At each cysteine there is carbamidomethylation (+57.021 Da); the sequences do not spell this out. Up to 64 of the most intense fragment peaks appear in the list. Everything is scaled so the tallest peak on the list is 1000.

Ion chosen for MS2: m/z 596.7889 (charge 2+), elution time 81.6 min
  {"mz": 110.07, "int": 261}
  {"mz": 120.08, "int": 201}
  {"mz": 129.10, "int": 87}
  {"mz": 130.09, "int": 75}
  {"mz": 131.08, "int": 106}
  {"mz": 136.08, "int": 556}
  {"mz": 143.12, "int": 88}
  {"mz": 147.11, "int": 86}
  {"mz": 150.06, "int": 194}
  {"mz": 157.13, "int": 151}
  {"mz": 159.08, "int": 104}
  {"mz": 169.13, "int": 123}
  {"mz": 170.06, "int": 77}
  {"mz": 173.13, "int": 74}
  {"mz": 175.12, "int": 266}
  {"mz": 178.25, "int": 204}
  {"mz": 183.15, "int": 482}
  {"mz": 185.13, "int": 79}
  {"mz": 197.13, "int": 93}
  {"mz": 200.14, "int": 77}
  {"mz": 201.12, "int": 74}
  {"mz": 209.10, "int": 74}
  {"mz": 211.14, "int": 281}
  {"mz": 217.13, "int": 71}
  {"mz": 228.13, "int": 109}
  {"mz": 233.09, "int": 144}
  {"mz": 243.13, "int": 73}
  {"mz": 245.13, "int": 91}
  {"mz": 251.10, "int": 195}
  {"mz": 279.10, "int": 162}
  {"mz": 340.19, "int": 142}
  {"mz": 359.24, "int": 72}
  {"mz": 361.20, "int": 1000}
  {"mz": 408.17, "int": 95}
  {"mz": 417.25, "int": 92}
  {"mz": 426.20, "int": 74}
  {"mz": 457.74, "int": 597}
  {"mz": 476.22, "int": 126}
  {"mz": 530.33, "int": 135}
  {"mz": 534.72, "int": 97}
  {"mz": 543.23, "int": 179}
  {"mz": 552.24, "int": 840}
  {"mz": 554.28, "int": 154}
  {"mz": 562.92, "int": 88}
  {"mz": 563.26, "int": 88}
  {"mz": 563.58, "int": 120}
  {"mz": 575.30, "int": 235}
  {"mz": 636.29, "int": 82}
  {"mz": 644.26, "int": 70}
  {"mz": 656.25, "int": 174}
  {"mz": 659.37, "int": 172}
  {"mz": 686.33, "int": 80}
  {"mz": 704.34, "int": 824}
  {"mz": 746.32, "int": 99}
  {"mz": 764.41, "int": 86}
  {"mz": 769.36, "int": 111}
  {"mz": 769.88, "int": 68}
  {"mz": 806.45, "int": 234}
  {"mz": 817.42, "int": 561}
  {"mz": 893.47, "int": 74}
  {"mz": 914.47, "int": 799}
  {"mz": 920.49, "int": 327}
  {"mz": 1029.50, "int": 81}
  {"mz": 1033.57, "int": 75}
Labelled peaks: y1 +R (175.12); y2 +W (361.20); y3 +D (476.22); y4 +V (575.30); y5 +E (704.34); y6 +L (817.42); y7 +P (914.47); y7++ (457.74); y8 +D (1029.50); b2 +YD (279.10); y5-H2O (686.33); a2 (251.10); internal PL-CO (183.15); internal PL (211.14); internal LE (243.13); internal PLE (340.19); internal PLEVD (554.28); immonium Y (136.08)
Sequence: YDPLEVDWR, 99%
PTMs: none
Theoretical neutral mass: 1191.5560 Da
Error: +6.0 ppm
Intensity explained: 52%
Cleavages seen: 8 of 8
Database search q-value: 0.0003
Observed mass: 1191.563 Da

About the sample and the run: Taxon: Moorella thermoacetica ATCC 39073. Conditions of this sample: strain: ATCC 39073. The proteins had been digested by trypsin. Fragmentation by HCD; spectra measured on Orbitrap Fusion Lumos.